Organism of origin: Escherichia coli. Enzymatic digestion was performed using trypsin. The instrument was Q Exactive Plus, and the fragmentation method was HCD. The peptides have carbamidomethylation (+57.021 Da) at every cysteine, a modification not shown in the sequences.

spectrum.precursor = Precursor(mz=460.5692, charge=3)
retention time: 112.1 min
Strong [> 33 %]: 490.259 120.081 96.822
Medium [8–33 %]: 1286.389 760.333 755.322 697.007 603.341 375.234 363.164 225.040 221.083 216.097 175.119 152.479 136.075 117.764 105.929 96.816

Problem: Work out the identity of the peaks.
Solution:
* 120.081 = Imm-F
* 175.119 = y1
* 216.097 = b2
* 363.164 = b3
* 375.234 = y3
* 490.259 = y4
* 603.341 = y5
* 760.333 = b6-17

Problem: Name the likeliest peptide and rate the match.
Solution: SQFWDLIDSIR (prob. 99%)

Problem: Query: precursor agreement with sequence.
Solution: m/z (calc) = 460.5700; error = -1.7 ppm.

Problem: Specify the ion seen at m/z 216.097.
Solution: Peak at m/z 216.097, assigned b2: the first 2 residues (SQ), charge 1+.